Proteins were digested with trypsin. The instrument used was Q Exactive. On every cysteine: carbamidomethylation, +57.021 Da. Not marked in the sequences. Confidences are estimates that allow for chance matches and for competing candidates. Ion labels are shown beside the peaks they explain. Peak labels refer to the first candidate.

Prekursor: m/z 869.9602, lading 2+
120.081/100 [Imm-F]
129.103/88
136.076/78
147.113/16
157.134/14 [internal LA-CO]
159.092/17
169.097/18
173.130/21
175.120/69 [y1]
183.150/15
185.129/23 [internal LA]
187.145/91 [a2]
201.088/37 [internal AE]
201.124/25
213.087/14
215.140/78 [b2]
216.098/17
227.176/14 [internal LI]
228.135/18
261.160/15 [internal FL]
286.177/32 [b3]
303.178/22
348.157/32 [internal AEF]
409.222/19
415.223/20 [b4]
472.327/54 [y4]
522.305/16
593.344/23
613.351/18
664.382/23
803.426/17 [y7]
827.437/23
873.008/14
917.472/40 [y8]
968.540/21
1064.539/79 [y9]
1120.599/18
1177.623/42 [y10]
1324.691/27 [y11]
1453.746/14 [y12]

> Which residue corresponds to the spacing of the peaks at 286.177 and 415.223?
The gap is 129.046, which matches glutamate (E), residue mass 129.043.

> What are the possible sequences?
TLAEFLFNSEDALIR
Est. probability: 99%

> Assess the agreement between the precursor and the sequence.
The error is +7.0 ppm, given a calculated m/z of 869.9542.

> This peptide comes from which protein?
Negative regulator of genetic competence ClpC/MecB (clpC, A0A0K2GD33), residues 554 to 568.

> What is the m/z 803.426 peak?
m/z: 803.426 | Ion: y7 | Description: the last 7 residues (SEDALIR), charge 1+

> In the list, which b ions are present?
b2, b3 and b4.